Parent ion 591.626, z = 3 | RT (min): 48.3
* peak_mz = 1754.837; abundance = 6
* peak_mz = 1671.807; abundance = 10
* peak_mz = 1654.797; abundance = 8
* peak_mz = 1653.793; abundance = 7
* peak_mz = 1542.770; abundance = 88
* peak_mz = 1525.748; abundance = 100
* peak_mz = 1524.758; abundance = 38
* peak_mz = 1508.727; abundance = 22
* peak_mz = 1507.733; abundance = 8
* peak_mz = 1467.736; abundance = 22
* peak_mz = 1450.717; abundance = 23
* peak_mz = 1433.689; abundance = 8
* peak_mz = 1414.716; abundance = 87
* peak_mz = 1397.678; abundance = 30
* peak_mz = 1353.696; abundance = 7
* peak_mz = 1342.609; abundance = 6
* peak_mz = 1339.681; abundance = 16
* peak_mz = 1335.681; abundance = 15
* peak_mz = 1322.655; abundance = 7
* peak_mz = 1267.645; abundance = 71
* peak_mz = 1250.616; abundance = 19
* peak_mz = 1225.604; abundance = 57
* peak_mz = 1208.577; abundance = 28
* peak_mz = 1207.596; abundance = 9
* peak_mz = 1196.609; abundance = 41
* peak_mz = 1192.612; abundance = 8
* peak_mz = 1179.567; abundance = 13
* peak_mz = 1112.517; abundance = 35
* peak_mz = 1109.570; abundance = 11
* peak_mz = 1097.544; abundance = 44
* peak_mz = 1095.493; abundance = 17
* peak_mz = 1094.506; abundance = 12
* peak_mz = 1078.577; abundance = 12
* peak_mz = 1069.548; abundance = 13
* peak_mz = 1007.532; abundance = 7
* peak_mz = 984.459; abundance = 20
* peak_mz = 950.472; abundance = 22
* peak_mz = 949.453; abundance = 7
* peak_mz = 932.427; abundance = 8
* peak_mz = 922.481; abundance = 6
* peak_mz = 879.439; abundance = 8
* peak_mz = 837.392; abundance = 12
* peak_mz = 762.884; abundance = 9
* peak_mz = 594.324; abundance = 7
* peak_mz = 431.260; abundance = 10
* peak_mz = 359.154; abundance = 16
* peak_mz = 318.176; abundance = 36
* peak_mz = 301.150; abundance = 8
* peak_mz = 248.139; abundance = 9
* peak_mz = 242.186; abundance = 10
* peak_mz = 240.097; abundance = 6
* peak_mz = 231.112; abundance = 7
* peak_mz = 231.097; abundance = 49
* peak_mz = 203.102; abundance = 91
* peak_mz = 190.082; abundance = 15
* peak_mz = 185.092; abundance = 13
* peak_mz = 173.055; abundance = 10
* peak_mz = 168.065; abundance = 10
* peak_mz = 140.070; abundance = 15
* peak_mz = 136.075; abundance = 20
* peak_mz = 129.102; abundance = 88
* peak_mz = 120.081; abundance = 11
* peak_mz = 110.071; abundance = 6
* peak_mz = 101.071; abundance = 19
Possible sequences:
1. TEQFASMRDLYIKNG - almost certain
Chemical formula: C77H121N21O25S; Calculated monoisotopic mass: 1771.8563 Da; Share of listed intensity explained: 57%; Cleavages seen: 10 of 14; Precursor neutral mass: 1771.856 Da; Residues whose order the peaks leave open: M7-L10, N14-G15
Labelled peaks: 101.071 (imm. Q), 120.081 (imm. F), 136.075 (imm. Y), 173.055 (y2-NH3+), 190.082 (y2+), 203.102 (a2+), 231.097 (b2+), 242.186 (int IK), 301.150 (y3-NH3+), 318.176 (y3+), 359.154 (b3+), 431.260 (y4+), 594.324 (y5+), 762.884 (y13-H2O++), 1109.570 (y9+), 1196.609 (y10+), 1250.616 (y11-NH3+), 1267.645 (y11+), 1342.609 (b11+), 1397.678 (y12-NH3+), 1414.716 (y12+), 1524.758 (y13-H2O+), 1525.748 (y13-NH3+), 1542.770 (y13+), 1653.793 (y14-H2O+), 1654.797 (y14-NH3+), 1671.807 (y14+)

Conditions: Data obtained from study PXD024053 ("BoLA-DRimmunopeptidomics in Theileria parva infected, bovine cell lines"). organism=Bos taurus. Enzyme: none (no digestion step).